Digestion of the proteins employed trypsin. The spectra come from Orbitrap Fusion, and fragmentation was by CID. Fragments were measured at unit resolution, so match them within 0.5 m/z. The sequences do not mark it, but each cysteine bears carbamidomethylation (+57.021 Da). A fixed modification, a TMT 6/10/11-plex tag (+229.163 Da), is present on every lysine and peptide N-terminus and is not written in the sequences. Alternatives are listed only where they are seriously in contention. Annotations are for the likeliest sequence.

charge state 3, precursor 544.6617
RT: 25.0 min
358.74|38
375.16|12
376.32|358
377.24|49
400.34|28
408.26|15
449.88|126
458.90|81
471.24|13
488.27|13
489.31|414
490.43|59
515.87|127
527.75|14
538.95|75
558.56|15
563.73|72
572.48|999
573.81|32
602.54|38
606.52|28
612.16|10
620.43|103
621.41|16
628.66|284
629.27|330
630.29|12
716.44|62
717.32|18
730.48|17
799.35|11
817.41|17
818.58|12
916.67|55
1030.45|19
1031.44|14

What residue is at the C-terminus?
Lysine, symbol K.

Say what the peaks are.
y(4)^2+ at 358.74; y(1) at 376.32; y(1) 13C at 377.24; b(2) at 400.34; b(7)-H2O^2+ at 449.88; b(7)^2+ at 458.90; y(2) at 489.31; y(2) 13C at 490.43; b(8)^2+ at 515.87; prec-H2O^3+ at 538.95; b(9)^2+ at 572.48; y(8)^2+ at 573.81; y(3) at 602.54; b(10)^2+ at 629.27; y(4) at 716.44; y(4) 13C at 717.32; b(5) at 730.48; b(7) at 916.67

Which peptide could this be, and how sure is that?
{"GLSNESVNLLK": "very strong, 99%"}